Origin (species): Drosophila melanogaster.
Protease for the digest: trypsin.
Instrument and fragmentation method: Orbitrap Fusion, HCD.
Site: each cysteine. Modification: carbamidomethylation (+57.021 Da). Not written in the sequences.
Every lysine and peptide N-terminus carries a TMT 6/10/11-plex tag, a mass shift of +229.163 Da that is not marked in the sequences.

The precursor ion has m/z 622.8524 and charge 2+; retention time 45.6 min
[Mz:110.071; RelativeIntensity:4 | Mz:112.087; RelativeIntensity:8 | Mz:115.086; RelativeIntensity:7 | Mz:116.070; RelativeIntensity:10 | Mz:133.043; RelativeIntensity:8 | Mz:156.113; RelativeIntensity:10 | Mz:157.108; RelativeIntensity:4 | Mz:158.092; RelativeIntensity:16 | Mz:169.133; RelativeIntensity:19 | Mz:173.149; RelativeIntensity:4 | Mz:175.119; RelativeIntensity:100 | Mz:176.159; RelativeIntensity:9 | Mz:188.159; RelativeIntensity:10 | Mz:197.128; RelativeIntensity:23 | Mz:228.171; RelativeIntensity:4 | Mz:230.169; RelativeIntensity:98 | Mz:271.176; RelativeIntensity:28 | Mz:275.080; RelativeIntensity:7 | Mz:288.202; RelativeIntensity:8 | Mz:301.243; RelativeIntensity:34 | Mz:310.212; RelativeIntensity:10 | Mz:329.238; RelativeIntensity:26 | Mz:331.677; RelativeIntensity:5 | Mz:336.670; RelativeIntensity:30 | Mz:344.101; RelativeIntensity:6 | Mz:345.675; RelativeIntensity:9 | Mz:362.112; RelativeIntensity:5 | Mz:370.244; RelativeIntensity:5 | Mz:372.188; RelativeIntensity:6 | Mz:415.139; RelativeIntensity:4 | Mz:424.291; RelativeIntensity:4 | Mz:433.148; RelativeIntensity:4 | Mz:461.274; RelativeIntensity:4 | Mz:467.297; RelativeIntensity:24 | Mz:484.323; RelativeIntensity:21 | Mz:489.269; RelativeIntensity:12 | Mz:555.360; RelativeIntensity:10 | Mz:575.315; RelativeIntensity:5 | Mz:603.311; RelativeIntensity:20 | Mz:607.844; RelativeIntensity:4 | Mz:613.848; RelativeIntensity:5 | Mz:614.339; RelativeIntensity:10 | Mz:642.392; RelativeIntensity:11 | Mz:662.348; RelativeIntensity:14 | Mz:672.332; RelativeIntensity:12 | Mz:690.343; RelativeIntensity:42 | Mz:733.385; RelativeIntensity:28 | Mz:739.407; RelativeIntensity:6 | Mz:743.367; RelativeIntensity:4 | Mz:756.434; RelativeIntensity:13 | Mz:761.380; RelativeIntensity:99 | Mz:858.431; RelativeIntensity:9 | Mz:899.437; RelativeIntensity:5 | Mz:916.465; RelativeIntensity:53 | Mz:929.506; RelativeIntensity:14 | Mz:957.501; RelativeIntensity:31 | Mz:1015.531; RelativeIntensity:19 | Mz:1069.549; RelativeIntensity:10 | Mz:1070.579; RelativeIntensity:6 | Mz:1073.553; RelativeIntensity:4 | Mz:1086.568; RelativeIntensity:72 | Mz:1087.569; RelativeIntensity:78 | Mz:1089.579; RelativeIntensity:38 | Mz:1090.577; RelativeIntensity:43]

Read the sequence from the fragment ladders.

Precursor at m/z 622.8524 and 2+, hence neutral mass 1243.690 Da.

Reading from the C-terminal end, the y series starts at water plus a proton (19.018):
y1 175.119: +156.101 = R
y2 288.202: +113.083 = L/I
y4 484.323: +196.121 = possibly P + V
y5 555.360: +71.037 = A
y6 642.392: +87.032 = S
y7 756.434: +114.042 = N
y8 916.465: +160.031 = C(+57.02)
Final y -> MH+: 328.23 = V with the terminal +229.16

b series from the N-terminal end, starting value H+ (1.007):
b1 329.238: +328.231 = V with the terminal +229.16
b2 489.269: +160.031 = C(+57.02)
b3 603.311: +114.042 = N
b4 690.343: +87.032 = S
b5 761.380: +71.037 = A
b6 858.431: +97.051 = P
b7 957.501: +99.070 = V
b8 1070.579: +113.078 = L/I
Remainder from the last b ion to MH+ minus water: 156.11 = R

The sequence assigned to this spectrum is VCNSAPVLR, and its computed mass is 1243.691 Da. Caveat: nothing in these steps tells L from I.

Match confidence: secure, 99%
Assignments: y1 at 175.119 | y2 at 288.202 | y4 at 484.323 | y5 at 555.360 | y6 at 642.392 | y7 at 756.434 | y8 at 916.465 | b1 at 329.238 | b2 at 489.269 | b3 at 603.311 | b4 at 690.343 | b5 at 761.380 | b6 at 858.431 | b7 at 957.501 | b8 at 1070.579 | y1-H2O at 157.108 | y1-NH3 at 158.092 | y2-NH3 at 271.176 | y3-NH3 at 370.244 | y4-NH3 at 467.297 | y7-NH3 at 739.407 | y8-NH3 at 899.437 | b4-H2O at 672.332 | b5-H2O at 743.367 | a1 at 301.243 | a2 at 461.274 | a3 at 575.315 | a4 at 662.348 | a5 at 733.385 | a7 at 929.506 | p-H2O++ at 613.848 | p-NH3++ at 614.339 | internal PV-CO at 169.133 | internal PV at 197.128 | internal CN at 275.080 | internal PVL at 310.212 | internal CNS-H2O at 344.101 | internal CNS at 362.112 | internal CNSA at 433.148 | imm. R-NH3 at 112.087 | imm. C(cam) at 133.043 | whole tag at 230.169